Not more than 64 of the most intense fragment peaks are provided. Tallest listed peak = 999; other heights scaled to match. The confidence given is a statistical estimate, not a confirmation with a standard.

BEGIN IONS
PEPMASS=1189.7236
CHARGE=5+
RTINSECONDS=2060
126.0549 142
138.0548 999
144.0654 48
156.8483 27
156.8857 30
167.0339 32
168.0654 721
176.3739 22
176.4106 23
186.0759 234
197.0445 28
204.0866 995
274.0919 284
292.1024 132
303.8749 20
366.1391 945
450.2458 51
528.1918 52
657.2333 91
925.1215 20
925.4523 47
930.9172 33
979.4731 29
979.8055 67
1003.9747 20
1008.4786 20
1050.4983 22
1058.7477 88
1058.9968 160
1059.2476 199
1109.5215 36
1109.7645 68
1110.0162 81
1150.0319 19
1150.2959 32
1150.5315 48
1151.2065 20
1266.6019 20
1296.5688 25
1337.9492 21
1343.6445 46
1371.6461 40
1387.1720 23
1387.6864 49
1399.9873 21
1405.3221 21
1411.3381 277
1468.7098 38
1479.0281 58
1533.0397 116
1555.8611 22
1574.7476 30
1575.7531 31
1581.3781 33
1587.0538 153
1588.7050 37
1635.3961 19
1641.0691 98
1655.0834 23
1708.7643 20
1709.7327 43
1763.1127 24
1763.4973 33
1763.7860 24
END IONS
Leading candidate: NLASRPYTFHSHGITYYKEHEGAIYPDN[Glycan:HexNAc4Hex5NeuAc1]TTDFQR with an M+2 precursor - good
Modifications: an N-glycan of composition HexNAc4Hex5NeuAc1 on N28
Chemical formula: C254H377N55O109
Backbone bonds with an ion: 7 of 33
Source protein: Ceruloplasmin (CP, P00450)
Location: 111-144
Neutral mass: 5943.582 Da (M+2 peak)
Order not shown by the fragments: N1-G13, I14-E19, H20-E21, G22-I24, P26-D27, N28-D31, F32-R34
Peak labels:
ion	m/z
oxonium HexNAc fragment	138.05
oxonium HexNAc fragment	144.07
oxonium HexNAc-2H2O	168.07
oxonium HexNAc-H2O	186.08
oxonium HexNAc	204.09
oxonium NeuAc-H2O	274.09
oxonium NeuAc	292.10
oxonium HexHexNAc	366.14
y3	450.25
oxonium Hex2HexNAc	528.19
oxonium HexHexNAcNeuAc	657.23
b24³⁺	925.12
b24³⁺ isotope	925.45
b25³⁺	979.47
b25³⁺ isotope	979.81
Y1⁴⁺	1058.75
Y1⁴⁺ isotope	1059.00
Y1⁴⁺ 2nd isotope	1059.25
Y2⁴⁺	1109.52
Y2⁴⁺ isotope	1109.76
Y2⁴⁺ 2nd isotope	1110.02
Y3⁴⁺	1150.03
b21²⁺	1266.60
Y0³⁺	1343.64
b24²⁺	1387.17
Y1³⁺	1411.34
b13	1468.71
Y2³⁺	1479.03
Y3³⁺	1533.04
b27²⁺	1574.75
Y4³⁺	1587.05
Y5³⁺	1641.07
y15	1763.79

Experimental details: Origin (species): Homo sapiens. Recorded for this sample: material: right atrium biopsy; clinical group: mitral valve regurgitation; fraction: 6. Protease: trypsin. Measured on Q Exactive (HCD).